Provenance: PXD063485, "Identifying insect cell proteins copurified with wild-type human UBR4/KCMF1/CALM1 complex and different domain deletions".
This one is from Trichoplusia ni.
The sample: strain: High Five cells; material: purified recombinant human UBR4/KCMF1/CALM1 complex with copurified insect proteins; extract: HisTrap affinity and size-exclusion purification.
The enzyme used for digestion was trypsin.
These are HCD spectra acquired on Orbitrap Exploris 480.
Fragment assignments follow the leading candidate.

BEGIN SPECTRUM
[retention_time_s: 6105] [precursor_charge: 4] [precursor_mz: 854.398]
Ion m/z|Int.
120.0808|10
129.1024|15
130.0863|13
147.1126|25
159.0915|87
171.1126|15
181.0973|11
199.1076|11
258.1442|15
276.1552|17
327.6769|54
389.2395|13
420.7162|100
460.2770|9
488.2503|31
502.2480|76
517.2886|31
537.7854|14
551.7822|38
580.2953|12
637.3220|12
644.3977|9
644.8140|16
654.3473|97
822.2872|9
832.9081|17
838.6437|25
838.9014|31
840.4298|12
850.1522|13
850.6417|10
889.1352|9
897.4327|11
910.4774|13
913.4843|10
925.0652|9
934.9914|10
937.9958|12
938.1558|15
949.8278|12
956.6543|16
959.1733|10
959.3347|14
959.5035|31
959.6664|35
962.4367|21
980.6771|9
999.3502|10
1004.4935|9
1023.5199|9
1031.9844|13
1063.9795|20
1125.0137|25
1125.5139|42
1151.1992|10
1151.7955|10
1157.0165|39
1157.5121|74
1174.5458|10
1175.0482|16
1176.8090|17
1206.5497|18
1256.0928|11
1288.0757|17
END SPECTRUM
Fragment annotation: y1 +K (147.1126) | y2 +E (276.1552) | y3 +L (389.2395) | y4 +A (460.2770) | y6 +LA (644.3977) | y15²⁺ (832.9081) | y16²⁺ +E (897.4327) | y19²⁺ +GM(ox)E (1063.9795) | y21²⁺ +GE (1157.0165) | y22²⁺ +V (1206.5497) | y23²⁺ +Y (1288.0757) | b4 (517.2886) | b5 +H (654.3473) | b5²⁺ (327.6769) | b6 +W (840.4298) | b6²⁺ (420.7162) | b7²⁺ +Y (502.2480) | b8²⁺ +V (551.7822) | b9²⁺ +G (580.2953) | b10²⁺ +E (644.8140) | y1-H2O (129.1024) | y1-NH3 (130.0863) | y2-H2O (258.1442) | y19-CH4SO²⁺ (1031.9844) | y21-CH4SO²⁺ (1125.0137) | y22-CH4SO²⁺ (1174.5458) | b5-NH3 (637.3220) | imm(F) (120.0808) | imm(W) (159.0915) | y21-CH4SO²⁺+i (1125.5139) | y21²⁺+i (1157.5121) | y22-CH4SO²⁺+i (1175.0482)
Putative peptide: (carb)-RAFVHWYVGEGM(ox)EEGEFSEAREDLAALEK (prob. 80%)